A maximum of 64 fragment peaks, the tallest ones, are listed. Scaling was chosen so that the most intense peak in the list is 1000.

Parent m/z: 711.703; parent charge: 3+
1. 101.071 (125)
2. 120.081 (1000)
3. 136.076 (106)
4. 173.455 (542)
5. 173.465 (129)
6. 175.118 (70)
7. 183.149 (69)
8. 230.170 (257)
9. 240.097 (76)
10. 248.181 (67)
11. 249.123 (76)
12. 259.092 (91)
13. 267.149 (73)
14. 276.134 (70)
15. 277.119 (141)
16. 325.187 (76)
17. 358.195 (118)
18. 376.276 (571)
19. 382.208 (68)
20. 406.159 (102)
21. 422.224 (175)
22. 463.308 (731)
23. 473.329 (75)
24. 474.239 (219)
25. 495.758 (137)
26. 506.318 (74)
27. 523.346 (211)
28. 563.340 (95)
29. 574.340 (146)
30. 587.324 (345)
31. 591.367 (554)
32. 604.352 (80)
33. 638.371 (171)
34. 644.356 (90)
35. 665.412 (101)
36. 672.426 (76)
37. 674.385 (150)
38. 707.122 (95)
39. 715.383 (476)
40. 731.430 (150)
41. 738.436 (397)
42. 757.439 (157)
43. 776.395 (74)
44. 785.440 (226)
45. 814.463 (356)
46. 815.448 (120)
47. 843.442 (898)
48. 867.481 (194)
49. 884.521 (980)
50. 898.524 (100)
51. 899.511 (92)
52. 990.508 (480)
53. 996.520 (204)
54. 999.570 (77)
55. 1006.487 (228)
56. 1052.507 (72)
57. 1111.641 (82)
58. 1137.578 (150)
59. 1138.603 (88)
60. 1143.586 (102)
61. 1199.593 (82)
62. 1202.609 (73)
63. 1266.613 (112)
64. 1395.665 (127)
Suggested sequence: [TMT6plex]-EDIQQFFEEFQSK[TMT6plex] - 99%
Mods: a TMT 6/10/11-plex tag on the N-terminus and a TMT 6/10/11-plex tag on K13; Chemical formula: C92[13C]8H147N19[15N]2O30; Calculated mass: 2132.0832 Da; Matched intensity: 57%; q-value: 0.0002; Observed mass: 2132.087 Da
Annotated peaks: 120.08 [imm(F)], 843.44 [b5], 463.31 [y2], 376.28 [y1], 591.37 [y3], 990.51 [b6], 715.38 [b4], 738.44 [y4], 587.32 [b3], 230.17 [intact tag], 474.24 [b2], 996.52 [y6], 867.48 [y5], 1137.58 [b7], 574.34 [y3-NH3], 277.12 [FE internal], 1395.67 [b9], 101.07 [imm(Q)], 815.45 [a5], 1266.61 [b8], 1143.59 [y7], 406.16 [FEE internal], 259.09 [EE internal], 249.12 [FE-CO internal], 276.13 [QF internal]

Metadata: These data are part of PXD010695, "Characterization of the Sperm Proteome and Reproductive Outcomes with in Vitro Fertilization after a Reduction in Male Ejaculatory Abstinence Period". Source organism: Homo sapiens. Sample conditions: material: sperm from semen; clinical group: normal. Proteins were cut into peptides with trypsin. Acquisition details: instrument Orbitrap Fusion, fragmentation HCD.